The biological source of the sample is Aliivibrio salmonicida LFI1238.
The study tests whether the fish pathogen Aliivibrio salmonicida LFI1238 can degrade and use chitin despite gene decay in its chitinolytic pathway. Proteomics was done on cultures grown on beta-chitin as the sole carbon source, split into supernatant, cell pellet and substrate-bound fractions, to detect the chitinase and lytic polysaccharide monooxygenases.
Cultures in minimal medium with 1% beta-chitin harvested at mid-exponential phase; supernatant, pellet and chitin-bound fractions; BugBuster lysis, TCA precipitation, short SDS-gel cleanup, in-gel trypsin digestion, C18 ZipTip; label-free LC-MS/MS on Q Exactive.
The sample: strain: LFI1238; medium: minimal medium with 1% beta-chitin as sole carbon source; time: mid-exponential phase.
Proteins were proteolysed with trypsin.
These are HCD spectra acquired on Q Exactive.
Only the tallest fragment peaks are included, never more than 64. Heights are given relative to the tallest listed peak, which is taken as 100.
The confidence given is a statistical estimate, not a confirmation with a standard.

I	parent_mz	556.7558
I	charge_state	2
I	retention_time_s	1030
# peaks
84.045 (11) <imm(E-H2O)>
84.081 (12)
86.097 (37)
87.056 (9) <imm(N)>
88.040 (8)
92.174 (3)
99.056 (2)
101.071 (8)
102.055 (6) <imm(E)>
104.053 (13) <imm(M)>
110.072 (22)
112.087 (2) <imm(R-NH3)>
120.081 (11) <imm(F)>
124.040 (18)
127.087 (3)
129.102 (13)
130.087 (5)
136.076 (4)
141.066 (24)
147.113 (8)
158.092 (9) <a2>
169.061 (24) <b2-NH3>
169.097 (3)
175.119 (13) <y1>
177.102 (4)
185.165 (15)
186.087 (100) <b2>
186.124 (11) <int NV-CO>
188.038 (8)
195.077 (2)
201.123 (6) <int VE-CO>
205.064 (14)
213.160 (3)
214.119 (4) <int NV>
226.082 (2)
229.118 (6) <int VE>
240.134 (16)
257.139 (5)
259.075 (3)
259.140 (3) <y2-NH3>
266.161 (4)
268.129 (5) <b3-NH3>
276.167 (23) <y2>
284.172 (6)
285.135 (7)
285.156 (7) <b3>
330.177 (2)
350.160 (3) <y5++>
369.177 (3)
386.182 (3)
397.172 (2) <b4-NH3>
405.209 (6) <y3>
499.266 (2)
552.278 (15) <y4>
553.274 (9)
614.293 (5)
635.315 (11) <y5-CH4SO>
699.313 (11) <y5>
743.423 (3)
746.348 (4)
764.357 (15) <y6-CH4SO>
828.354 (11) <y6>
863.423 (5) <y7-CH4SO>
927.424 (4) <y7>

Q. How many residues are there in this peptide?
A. 9 amino acid residues.

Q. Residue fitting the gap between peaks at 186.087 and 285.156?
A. Measured gap 99.069 versus residue mass 99.068: a match to valine (V).

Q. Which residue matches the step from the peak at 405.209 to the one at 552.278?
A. Spacing 147.069 -> phenylalanine (F), residue mass 147.068.

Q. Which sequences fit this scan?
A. ANVEM(+15.99)FETR
Conf.: firm, 99%
Other contenders: none